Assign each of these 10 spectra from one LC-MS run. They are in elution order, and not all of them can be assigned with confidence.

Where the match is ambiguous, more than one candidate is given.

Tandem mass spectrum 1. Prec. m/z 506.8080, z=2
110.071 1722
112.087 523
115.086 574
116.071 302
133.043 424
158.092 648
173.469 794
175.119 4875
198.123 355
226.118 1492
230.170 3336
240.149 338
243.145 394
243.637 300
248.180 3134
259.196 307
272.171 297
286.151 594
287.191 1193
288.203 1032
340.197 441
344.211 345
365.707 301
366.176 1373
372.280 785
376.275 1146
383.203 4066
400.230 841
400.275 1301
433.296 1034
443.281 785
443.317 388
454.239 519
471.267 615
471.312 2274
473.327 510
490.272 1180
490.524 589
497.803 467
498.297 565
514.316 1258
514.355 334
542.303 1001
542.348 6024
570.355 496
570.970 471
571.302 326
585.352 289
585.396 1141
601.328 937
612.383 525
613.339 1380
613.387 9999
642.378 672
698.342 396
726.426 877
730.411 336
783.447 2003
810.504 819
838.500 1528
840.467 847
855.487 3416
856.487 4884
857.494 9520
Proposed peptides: {"[TMT6plex]-GLAAAPQR": 0.99}
Calculated monoisotopic mass: 1011.6028 Da | Taxon: Chaetomium thermophilum
Assignments:
112.087,immonium R-NH3
158.092,y1-NH3
175.119,y1
198.123,int(PQ-CO)
226.118,int(PQ)
230.170,cleaved tag
259.196,a1
286.151,y2-NH3
287.191,b1
372.280,a2
383.203,y3-NH3
400.230,y3
400.275,b2
443.317,a3
454.239,y4-NH3
471.267,y4
471.312,b3
497.803,precursor-H2O++
498.297,precursor-NH3++
514.355,a4
542.303,y5
542.348,b4
613.339,y6
613.387,b5
726.426,y7
810.504,a7
838.500,b7

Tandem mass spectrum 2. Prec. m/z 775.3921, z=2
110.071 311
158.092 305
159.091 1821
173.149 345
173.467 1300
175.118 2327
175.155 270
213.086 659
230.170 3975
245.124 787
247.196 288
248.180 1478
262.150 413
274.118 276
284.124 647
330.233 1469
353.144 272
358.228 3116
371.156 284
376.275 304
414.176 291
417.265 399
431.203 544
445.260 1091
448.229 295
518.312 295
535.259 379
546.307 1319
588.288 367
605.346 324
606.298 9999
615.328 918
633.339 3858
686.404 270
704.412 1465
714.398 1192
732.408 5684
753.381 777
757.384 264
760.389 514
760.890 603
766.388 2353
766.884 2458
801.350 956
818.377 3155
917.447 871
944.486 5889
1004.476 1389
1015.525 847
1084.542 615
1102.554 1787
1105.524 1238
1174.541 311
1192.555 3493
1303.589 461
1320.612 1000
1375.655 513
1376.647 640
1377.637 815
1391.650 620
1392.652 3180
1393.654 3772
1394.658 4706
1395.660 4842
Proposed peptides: {"[TMT6plex]-QSTSVPDASWSR": 0.99}
Calculated monoisotopic mass: 1548.7735 Da | Taxon: Chaetomium thermophilum
Assignments:
158.092,y1-NH3
159.091,immonium W
175.118,y1
213.086,int(PD)
230.170,cleaved tag
245.124,y2-NH3
262.150,y2
274.118,int(SW)
284.124,int(PDA)
330.233,a1
358.228,b1
371.156,int(PDAS)
417.265,a2
431.203,y3-NH3
445.260,b2
448.229,y3
518.312,a3
535.259,y4
546.307,b3
588.288,y5-H2O
605.346,a4
606.298,y5
615.328,b4-H2O
633.339,b4
704.412,a5
714.398,b5-H2O
732.408,b5
766.388,precursor-H2O++
766.884,precursor-NH3++
801.350,y7-NH3
818.377,y7
917.447,y8
944.486,b7
1004.476,y9
1015.525,b8
1084.542,b9-H2O
1102.554,b9
1105.524,y10
1174.541,y11-H2O
1192.555,y11
1375.655,b11
1376.647,b11 isotope

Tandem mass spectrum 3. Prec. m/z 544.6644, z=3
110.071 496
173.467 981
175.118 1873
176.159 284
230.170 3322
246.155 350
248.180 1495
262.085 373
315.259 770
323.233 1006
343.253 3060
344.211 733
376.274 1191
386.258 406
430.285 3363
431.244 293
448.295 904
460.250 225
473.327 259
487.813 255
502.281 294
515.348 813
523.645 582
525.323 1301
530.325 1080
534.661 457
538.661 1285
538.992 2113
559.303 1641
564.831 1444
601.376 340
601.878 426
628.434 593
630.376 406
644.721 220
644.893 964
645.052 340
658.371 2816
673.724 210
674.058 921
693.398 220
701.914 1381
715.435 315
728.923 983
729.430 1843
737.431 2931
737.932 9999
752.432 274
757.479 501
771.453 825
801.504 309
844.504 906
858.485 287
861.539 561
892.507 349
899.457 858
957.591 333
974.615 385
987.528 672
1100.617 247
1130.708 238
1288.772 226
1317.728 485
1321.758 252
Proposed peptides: {"[TMT6plex]-NSAGVLSEIK[TMT6plex]R": 0.99}
Calculated monoisotopic mass: 1630.9772 Da | Taxon: Chaetomium thermophilum
Assignments:
175.118,y1
230.170,cleaved tag
323.233,y3++
344.211,b1
431.244,b2
487.813,y6++
502.281,b3
515.348,y2-NH3
538.661,precursor-H2O+++
538.992,precursor-NH3+++
559.303,b4
601.376,y9++
601.878,y9++ isotope
628.434,y3-NH3
630.376,a5
644.893,y10++
658.371,b5
729.430,b10++
757.479,y4-NH3
771.453,b6
844.504,y5-NH3
858.485,b7
861.539,y5
957.591,y6-NH3
974.615,y6
987.528,b8
1100.617,b9
1130.708,y8
1288.772,y10

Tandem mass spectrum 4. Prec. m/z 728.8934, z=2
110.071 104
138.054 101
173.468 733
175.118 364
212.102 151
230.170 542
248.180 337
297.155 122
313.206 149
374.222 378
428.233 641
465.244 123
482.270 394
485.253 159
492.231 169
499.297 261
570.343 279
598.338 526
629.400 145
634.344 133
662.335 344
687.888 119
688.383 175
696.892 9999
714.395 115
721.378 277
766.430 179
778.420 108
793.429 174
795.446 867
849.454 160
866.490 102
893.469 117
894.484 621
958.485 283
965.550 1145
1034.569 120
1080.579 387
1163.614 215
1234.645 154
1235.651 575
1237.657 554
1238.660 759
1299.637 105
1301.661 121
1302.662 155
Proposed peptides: {"[TMT6plex]-M[Oxidation]DGLPAQPNLR": 0.99}
Calculated monoisotopic mass: 1455.7707 Da | Taxon: Chaetomium thermophilum
Assignments:
175.118,y1
230.170,cleaved tag
428.233,b2-CH4SO
482.270,y4-NH3
485.253,b3-CH4SO
492.231,b2
499.297,y4
598.338,b4-CH4SO
634.344,a4
662.335,b4
696.892,precursor-CH4SO++
766.430,b6-CH4SO
778.420,y7-NH3
795.446,y7
894.484,b7-CH4SO
958.485,b7
965.550,y9
1080.579,y10

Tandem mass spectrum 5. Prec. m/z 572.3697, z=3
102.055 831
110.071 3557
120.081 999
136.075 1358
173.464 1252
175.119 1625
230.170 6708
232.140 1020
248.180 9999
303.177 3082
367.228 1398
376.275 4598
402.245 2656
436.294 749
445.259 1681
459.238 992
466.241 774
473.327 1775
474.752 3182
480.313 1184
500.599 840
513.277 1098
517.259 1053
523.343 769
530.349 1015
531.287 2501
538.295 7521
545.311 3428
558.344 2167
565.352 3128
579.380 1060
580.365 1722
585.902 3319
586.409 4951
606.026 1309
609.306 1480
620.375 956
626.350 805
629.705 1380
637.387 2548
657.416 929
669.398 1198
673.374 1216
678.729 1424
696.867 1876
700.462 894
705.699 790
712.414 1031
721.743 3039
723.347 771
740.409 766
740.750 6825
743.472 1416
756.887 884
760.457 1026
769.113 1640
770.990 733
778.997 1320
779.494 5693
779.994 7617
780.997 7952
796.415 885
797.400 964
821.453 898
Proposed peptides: {"[TMT6plex]-SIDQVK[TMT6plex]PIK[TMT6plex]": 0.90}
Calculated monoisotopic mass: 1714.0961 Da | Taxon: Chaetomium thermophilum
Assignments:
230.170,cleaved tag
376.275,y1
545.311,b3
565.352,b6++
585.902,y6++
586.409,y3
673.374,b4

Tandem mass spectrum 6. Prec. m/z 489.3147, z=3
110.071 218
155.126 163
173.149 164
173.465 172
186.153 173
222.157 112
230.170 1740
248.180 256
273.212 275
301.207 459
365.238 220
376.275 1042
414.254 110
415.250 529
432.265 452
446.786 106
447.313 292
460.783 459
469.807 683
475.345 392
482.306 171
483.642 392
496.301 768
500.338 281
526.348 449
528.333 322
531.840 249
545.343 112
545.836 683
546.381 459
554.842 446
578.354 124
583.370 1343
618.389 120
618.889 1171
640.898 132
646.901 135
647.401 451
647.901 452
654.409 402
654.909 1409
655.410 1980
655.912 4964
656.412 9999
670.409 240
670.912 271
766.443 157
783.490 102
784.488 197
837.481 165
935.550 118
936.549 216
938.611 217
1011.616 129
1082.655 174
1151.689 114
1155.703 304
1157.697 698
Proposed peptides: {"[TMT6plex]-DK[TMT6plex]FAAVK[TMT6plex]": 0.80}
Assignments:
230.170,cleaved tag
376.275,y1
460.783,b4++
475.345,y2
483.642,precursor-NH3+++
496.301,b5++
545.836,b6++
546.381,y3

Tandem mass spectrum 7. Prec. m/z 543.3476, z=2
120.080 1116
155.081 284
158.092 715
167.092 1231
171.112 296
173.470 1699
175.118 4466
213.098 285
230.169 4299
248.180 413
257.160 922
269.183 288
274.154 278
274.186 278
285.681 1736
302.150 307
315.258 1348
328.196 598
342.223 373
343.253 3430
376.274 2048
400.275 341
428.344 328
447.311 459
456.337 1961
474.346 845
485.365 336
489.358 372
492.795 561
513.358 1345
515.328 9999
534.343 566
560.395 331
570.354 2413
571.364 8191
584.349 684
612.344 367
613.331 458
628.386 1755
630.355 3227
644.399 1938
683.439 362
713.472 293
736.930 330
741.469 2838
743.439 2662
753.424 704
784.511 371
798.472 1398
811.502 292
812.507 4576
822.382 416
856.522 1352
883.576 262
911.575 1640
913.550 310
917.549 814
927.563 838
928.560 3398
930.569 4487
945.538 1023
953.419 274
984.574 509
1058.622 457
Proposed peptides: {"[TMT6plex]-LIDAVAVR": 0.60, "[TMT6plex]-LIDAVVAR": 0.10}
The order of two neighbouring residues is in doubt.
Assignments for the leading candidate:
158.092,y1-NH3
171.112,int(AV)
175.118,y1
230.169,cleaved tag
257.160,y2-NH3
274.186,y2
315.258,a1
328.196,y3-NH3
343.253,b1
428.344,a2
456.337,b2
515.328,y5
534.343,precursor-H2O++
571.364,b3
612.344,y6-H2O
613.331,y6-NH3
630.355,y6
713.472,a5
741.469,b5
743.439,y7
784.511,a6
812.507,b6
883.576,a7
911.575,b7

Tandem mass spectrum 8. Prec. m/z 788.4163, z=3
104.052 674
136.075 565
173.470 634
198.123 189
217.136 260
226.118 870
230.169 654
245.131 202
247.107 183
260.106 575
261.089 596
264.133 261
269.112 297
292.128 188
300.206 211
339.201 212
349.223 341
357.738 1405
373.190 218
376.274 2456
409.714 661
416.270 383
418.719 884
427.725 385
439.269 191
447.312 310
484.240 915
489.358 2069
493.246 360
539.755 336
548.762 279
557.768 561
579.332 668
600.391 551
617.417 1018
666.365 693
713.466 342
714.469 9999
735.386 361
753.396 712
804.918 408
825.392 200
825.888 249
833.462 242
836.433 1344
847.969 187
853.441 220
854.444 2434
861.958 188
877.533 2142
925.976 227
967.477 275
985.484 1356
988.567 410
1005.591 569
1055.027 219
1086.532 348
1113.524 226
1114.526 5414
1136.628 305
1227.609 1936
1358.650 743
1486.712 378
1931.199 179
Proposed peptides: {"[TMT6plex]-SVYSSTMELMQYPQIK[TMT6plex]": 0.99}
Calculated monoisotopic mass: 2362.2318 Da | Taxon: Chaetomium thermophilum
Assignments:
104.052,immonium M
136.075,immonium Y
198.123,int(PQ-CO)
217.136,int(LM-CO)
226.118,int(PQ)
230.169,cleaved tag
245.131,int(LM)
260.106,int(MQ)
261.089,int(ME)
264.133,int(QY-CO)
292.128,int(QY)
339.201,int(PQI)
349.223,y4-NH3++
357.738,y4++
373.190,int(LMQ)
376.274,y1
416.270,b2
439.269,y5++
489.358,y2
579.332,b3
600.391,y3-NH3
617.417,y3
666.365,b4
714.469,y4
735.386,b5-H2O
753.396,b5
836.433,b6-H2O
854.444,b6
877.533,y5
967.477,b7-H2O
985.484,b7
988.567,y6-NH3
1005.591,y6
1086.532,a8
1114.526,b8
1136.628,y7
1227.609,b9
1358.650,b10
1486.712,b11

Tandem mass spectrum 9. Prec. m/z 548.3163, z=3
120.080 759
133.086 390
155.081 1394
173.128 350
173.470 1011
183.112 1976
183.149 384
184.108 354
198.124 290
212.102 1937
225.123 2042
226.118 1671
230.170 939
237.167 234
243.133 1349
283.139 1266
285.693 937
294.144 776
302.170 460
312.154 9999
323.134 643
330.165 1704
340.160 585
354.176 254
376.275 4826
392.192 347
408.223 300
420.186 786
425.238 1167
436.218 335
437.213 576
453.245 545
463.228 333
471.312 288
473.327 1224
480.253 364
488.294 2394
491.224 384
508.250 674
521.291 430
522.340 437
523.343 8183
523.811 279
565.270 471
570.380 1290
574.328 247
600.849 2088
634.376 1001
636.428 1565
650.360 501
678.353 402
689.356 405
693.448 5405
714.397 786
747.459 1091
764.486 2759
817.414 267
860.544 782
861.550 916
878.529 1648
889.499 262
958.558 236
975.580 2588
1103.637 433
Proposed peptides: {"[Acetyl]-SLSIPGAPNAGLFK[TMT6plex]": 0.99}
Calculated monoisotopic mass: 1641.9293 Da | Taxon: Chaetomium thermophilum
Assignments:
120.080,immonium F
155.081,int(PG)
184.108,int(PN-CO)
212.102,int(PN)
225.123,b2-H2O
226.118,int(PGA)
230.170,cleaved tag
243.133,b2
283.139,int(APN)
302.170,a3
312.154,b3-H2O
330.165,b3
340.160,int(GAPN)
354.176,int(APNA)
376.275,y1
425.238,b4-H2O
437.213,int(PGAPN)
453.245,int(PNAGL)
488.294,y7++
508.250,int(PGAPNA)
523.343,y2
523.811,y8++
600.849,y10++
636.428,y3
693.448,y4
747.459,y5-NH3
764.486,y5
878.529,y6
958.558,y7-NH3
975.580,y7
1103.637,y9

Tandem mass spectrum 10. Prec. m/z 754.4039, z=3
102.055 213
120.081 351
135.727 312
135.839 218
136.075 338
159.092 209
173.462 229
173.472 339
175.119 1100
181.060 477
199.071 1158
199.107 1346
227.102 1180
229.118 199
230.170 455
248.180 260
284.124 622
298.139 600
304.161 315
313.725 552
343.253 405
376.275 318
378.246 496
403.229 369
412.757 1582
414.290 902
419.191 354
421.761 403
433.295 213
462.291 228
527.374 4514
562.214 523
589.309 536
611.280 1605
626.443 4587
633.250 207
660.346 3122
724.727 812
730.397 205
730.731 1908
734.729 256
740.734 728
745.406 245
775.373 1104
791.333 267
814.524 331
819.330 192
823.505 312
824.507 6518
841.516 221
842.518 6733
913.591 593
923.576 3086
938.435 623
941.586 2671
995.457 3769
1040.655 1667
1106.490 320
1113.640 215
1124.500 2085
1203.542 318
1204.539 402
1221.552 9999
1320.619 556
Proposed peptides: {"[TMT6plex]-LALVESVVPEGYDAWVER": 0.99}
Calculated monoisotopic mass: 2260.1942 Da | Taxon: Chaetomium thermophilum
Assignments:
102.055,immonium E
136.075,immonium Y
159.092,immonium W
175.119,y1
199.107,int(PE-CO)
227.102,int(PE)
229.118,int(VE)
230.170,cleaved tag
284.124,int(PEG)
304.161,y2
343.253,b1
403.229,y3
414.290,b2
527.374,b3
562.214,int(PEGYD)
589.309,y4
611.280,y10++
626.443,b4
633.250,int(PEGYDA)
660.346,y5
775.373,y6
814.524,a6
824.507,b6-H2O
842.518,b6
913.591,a7
923.576,b7-H2O
938.435,y7
941.586,b7
995.457,y8
1040.655,b8
1106.490,y9-H2O
1124.500,y9
1203.542,y10-H2O
1204.539,y10-H2O isotope
1221.552,y10
1320.619,y11

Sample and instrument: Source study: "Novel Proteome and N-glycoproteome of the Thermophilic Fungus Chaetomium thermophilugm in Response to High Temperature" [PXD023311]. The sample material stems from Thermochaetoides thermophila. Experimental condition: strain: CGMCC 3.17990; material: mycelium; medium: CCM medium; time: 3 days growth; temperature: 30, 50 and 55 °C mixed in one TMT set; fraction: 18. Proteolysis: trypsin. Fragmentation by HCD; spectra measured on Q Exactive Plus.